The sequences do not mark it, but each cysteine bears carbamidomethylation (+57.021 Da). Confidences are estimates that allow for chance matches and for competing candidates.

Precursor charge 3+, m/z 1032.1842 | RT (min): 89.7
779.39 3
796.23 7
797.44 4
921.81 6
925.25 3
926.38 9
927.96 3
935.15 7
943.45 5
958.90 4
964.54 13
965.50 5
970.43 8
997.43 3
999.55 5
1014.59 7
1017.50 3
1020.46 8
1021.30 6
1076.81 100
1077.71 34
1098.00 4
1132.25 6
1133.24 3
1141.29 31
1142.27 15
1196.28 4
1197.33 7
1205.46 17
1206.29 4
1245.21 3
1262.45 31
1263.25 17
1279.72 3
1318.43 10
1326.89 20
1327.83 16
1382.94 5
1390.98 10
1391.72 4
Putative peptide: VSQQENQEPSVYDTLVEQPTRPVPTPR
Reliability: 0.90
Modifications: none | Chemical formula: C133H212N38O47 | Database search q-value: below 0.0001 | Residues whose order the peaks leave open: V1-S2, P9-V11, Y12-Q18, P19-R27
Explained peaks:
| m/z | ion |
|---|---|
| 926.38 | b8-17 or y16-18^2+ |
| 935.15 | y16^2+ |
| 943.45 | b8 |
| 970.43 | y25^3+ |
| 1020.46 | y9 |
| 1021.30 | y9 13C |
| 1076.81 | y19^2+ |
| 1141.29 | y20^2+ |
| 1205.46 | y21^2+ |
| 1262.45 | y22^2+ |
| 1326.89 | y23^2+ |
| 1390.98 | y24^2+ |

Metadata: The biological material was derived from Magallana gigas. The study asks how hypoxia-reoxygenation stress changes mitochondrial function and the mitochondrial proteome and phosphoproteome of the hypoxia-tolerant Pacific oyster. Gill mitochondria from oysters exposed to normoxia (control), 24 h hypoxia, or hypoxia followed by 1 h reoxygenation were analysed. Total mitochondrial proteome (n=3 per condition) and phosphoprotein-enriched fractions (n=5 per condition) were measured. Conditions of this sample: material: gill mitochondria; extract: phosphoprotein-enriched mitochondrial proteins. Digest: trypsin. Fragment ions were generated by CID. Low-resolution MS/MS; allow 0.5 m/z on fragment masses.